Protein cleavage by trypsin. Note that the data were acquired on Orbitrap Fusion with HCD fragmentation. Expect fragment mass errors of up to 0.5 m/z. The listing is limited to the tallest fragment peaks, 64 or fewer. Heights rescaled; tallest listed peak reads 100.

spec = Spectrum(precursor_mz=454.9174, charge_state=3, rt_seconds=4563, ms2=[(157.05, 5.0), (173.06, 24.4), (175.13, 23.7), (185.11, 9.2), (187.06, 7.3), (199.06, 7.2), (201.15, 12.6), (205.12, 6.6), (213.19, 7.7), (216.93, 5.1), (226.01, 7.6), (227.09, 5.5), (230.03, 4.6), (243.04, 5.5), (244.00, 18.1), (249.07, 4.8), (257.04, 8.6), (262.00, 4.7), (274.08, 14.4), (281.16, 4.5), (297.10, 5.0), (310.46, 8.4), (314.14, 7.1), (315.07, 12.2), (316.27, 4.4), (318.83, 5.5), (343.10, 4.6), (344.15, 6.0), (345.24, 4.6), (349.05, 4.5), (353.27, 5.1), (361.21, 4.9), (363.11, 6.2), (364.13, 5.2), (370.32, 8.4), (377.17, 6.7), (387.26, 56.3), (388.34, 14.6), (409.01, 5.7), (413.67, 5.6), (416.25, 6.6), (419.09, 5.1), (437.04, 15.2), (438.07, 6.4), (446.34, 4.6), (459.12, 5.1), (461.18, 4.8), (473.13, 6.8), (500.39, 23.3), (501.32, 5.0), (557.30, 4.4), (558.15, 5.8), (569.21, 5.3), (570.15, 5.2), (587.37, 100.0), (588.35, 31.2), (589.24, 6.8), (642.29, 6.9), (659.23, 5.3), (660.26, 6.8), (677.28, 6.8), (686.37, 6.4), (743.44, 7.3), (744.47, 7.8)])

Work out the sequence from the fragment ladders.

The precursor's neutral mass is 1361.730 Da, given m/z 454.9174 and charge 3+.

Start at 19.018 (water plus a proton) and follow the y series from the C-terminus:
y1 175.13: +156.11 = R
y2 274.08: +98.95 = V
y3 387.26: +113.18 = L/I
y4 500.39: +113.13 = L/I
y5 587.37: +86.98 = S
y6 686.37: +99.00 = V
y7 743.44: +57.07 = G
From the last y ion up to MH+: 619.30 = an open gap

The b-ion series, read from the N-terminus, with a start of 1.007 (one proton):
b2 244.00: +242.99 = a mass that would fit D + K/Q, or E + N, or G + W, or R + S
b3 315.07: +71.07 = A
b4 416.25: +101.18 = T
b5 473.13: +56.88 = G
b7 677.28: +204.15 = a mass that would fit F + G, or G + M(+15.99)

The complement of y 743.44 lies 147.17 from b 473.13: F

That gives (242.99 Da)ATGFGVSLLVR; these steps do not settle the rest. Each L may be isoleucine.

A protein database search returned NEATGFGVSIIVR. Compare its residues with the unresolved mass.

Gap 242.99 -> NE (243.086)
Peptide mass: 1361.730 Da (calculated).

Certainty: almost certain
Fragment annotation:
157.05 y1-H2O
175.13 y1
226.01 b2-H2O
244.00 b2
257.04 y2-NH3
274.08 y2
297.10 b3-H2O
310.46 b6^2+
315.07 b3
387.26 y3
388.34 y3 13C
416.25 b4
473.13 b5
500.39 y4
501.32 y4 13C
587.37 y5
588.35 y5 13C
677.28 b7
686.37 y6
743.44 y7